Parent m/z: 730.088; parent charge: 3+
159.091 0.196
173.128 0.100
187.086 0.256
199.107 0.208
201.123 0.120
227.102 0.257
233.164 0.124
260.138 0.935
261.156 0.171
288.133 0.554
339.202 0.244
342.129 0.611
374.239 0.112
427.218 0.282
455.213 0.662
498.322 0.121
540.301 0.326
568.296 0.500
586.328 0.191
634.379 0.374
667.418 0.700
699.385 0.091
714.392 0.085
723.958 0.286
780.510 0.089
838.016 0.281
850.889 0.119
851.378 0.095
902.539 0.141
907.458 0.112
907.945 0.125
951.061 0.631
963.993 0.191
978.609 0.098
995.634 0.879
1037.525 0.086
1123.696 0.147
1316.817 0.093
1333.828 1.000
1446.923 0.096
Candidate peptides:
- TWPEDILPLQPVGRLVLNK - 0.99
Matched intensity: 80%
Bonds covered: 10 of 18
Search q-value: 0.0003
Residues the ladder does not order: T1-W2, P8-L9, P11-V16, N18-K19
Fragment ions:
159.091 0.196 immonium W
173.128 0.100 n/a
187.086 0.256 n/a
199.107 0.208 internal PE-CO
201.123 0.120 n/a
227.102 0.257 internal PE
233.164 0.124 n/a
260.138 0.935 a2
261.156 0.171 y2
288.133 0.554 b2
339.202 0.244 internal PLQ
342.129 0.611 internal PED
374.239 0.112 y3
427.218 0.282 n/a
455.213 0.662 internal PEDI
498.322 0.121 y9^2
540.301 0.326 n/a
568.296 0.500 internal PEDIL
586.328 0.191 n/a
634.379 0.374 y17^3
667.418 0.700 y12^2
699.385 0.091 n/a
714.392 0.085 n/a
723.958 0.286 y13^2
780.510 0.089 y14^2
838.016 0.281 y15^2
850.889 0.119 n/a
851.378 0.095 n/a
902.539 0.141 y16^2
907.458 0.112 n/a
907.945 0.125 n/a
951.061 0.631 y17^2
963.993 0.191 n/a
978.609 0.098 y9-NH3
995.634 0.879 y9
1037.525 0.086 n/a
1123.696 0.147 y10
1316.817 0.093 y12-NH3
1333.828 1.000 y12
1446.923 0.096 y13

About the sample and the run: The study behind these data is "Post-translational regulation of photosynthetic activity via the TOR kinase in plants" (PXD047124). The sample comes from Nicotiana benthamiana. Recorded for this sample: material: leaf; treatment: vehicle (DMSO). Digestion of the proteins employed trypsin. Tandem mass spectra were obtained on Q Exactive by means of HCD fragmentation.